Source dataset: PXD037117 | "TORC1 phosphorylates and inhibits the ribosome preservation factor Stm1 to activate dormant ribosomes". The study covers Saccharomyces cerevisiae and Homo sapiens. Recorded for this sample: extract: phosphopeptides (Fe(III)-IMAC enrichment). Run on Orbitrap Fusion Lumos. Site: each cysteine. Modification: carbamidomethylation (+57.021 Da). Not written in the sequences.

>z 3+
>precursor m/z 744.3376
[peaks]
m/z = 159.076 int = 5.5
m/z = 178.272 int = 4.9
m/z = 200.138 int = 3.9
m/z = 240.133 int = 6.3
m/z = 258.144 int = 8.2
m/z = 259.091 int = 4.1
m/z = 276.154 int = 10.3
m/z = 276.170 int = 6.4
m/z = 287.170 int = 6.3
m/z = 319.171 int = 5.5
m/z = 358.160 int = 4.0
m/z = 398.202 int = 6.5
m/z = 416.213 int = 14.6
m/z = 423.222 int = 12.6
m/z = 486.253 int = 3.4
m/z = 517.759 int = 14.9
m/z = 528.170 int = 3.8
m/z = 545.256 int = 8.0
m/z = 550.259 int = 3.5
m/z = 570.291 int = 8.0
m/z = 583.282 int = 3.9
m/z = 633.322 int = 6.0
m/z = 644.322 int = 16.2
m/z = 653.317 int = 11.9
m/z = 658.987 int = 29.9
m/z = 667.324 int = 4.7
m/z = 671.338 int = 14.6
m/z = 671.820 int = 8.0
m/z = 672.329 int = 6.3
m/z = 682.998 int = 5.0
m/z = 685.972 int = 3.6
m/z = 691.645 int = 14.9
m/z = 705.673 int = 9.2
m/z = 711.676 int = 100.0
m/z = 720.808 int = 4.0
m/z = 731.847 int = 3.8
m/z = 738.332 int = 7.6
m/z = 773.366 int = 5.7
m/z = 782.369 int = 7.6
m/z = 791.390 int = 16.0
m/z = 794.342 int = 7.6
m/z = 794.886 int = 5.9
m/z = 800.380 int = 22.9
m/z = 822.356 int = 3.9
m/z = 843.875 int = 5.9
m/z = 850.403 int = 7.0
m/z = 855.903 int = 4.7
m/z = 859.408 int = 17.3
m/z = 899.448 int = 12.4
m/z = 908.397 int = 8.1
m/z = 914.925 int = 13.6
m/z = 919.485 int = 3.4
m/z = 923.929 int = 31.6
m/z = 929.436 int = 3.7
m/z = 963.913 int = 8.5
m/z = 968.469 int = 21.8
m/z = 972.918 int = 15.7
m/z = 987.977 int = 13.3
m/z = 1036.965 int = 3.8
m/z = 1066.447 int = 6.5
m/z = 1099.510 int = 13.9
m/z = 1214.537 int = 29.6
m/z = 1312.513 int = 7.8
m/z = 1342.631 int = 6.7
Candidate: SAKEEVFKDMS(ph)VETFFEK - 0.99
Modifications: phosphorylation on S11 | Mass error: +0.2 ppm | Share of listed intensity explained: 84% | Backbone bonds with an ion: 15 of 17 | Observed mass: 2229.991 Da | Stretches of unproven order: S1-A2, E17-K18
Fragment annotation: 276.154 is y2 | 423.222 is y3 | 570.291 is y4 | 671.338 is y5 | 800.380 is y6 | 899.448 is y7 | 1066.447 is y8 | 1312.513 is y10 | 720.808 is y11²⁺ | 794.342 is y12²⁺ | 843.875 is y13²⁺ | 908.397 is y14²⁺ | 972.918 is y15²⁺ | 1036.965 is y16²⁺ | 691.645 is y16³⁺ | 159.076 is b2 | 287.170 is b3 | 416.213 is b4 | 545.256 is b5 | 644.322 is b6 | 791.390 is b7 | 919.485 is b8 | 517.759 is b9²⁺ | 583.282 is b10²⁺ | 258.144 is y2-H2O | 782.369 is y6-H2O | 968.469 is y8-H3PO4 | 1099.510 is y9-H3PO4 | 550.259 is y9-H3PO4²⁺ | 1214.537 is y10-H3PO4 | 1342.631 is y11-H3PO4 | 671.820 is y11-H3PO4²⁺ | 794.886 is y13-H3PO4²⁺ | 859.408 is y14-H3PO4²⁺ | 923.929 is y15-H3PO4²⁺ | 963.913 is y15-H2O²⁺ | 987.977 is y16-H3PO4²⁺ | 398.202 is b4-H2O | 667.324 is b12-H3PO4²⁺ | 731.847 is b13-H3PO4²⁺ | 822.356 is b14-H2O²⁺ | 855.903 is b15-H3PO4²⁺ | 929.436 is b16-H3PO4²⁺ | 711.676 is precursor-H3PO4³⁺ | 738.332 is precursor-H2O³⁺ | 200.138 is internal AK | 259.091 is internal EE | 276.170 is internal FK | 358.160 is internal EEV | 486.253 is internal KEEV | 672.329 is y11-H3PO4²⁺ 13C